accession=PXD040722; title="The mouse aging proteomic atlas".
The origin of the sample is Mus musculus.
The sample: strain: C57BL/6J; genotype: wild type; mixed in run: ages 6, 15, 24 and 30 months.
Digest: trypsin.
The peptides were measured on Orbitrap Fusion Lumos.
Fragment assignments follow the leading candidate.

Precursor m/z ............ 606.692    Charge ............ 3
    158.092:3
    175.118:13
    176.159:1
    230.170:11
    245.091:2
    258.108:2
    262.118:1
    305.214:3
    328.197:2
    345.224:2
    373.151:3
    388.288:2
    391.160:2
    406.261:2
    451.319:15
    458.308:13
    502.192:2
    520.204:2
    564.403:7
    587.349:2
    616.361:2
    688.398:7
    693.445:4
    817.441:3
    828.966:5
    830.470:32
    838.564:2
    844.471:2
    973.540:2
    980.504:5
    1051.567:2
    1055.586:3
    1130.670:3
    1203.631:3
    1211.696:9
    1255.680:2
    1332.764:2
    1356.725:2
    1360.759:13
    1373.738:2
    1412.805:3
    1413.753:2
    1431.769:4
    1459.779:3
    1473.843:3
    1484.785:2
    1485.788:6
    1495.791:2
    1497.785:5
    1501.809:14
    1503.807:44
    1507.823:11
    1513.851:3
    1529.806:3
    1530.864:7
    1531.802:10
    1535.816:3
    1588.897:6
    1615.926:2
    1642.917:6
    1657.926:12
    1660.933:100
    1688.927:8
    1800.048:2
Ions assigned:
mz,ion
158.09,y1-NH3+
175.12,y1+
305.21,cleaved tag
328.20,y3-NH3+
345.22,y3+
406.26,b1+
458.31,y4+
587.35,y5+
616.36,b5++
688.40,y6+
817.44,y7+
838.56,b2+
980.50,y8+
1130.67,b4+
1332.76,a6+
1360.76,b6+
1412.81,y9+
1473.84,b7+
1513.85,b8-NH3+
1530.86,b8+
Sequence: (tmtpro)-TK(tmtpro)YETELGLR
P(correct): 99%
Runners-up: none found
Elemental formula: C69[13C]14H138N16[15N]4O24 | Calculated monoisotopic mass: 1817.0544 Da | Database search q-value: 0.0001 | Protein: Keratin, type I cuticular Ha1 (Krt31, Q61765) | Species: Mus musculus | Observed mass: 1817.054 Da | Stretches of unproven order: none